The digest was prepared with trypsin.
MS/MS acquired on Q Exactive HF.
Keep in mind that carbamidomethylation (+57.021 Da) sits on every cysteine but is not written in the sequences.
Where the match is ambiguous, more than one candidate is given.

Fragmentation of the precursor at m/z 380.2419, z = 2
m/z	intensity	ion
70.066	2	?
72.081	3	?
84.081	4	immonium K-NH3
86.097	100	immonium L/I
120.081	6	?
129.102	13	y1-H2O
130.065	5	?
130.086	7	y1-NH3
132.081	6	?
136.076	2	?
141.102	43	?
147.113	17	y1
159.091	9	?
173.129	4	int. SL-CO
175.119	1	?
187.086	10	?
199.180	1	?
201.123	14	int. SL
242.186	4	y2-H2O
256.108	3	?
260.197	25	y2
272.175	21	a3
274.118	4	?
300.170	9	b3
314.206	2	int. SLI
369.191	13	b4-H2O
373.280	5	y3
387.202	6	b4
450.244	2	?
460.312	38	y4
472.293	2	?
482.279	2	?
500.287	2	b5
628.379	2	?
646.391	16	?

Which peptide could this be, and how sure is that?
1) KNGSLIK (prob. 90%)

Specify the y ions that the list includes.
y1, y2, y3 and y4.

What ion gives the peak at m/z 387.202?
That peak, m/z 387.202, is b4: the first 4 residues (KNGS), charge 1+.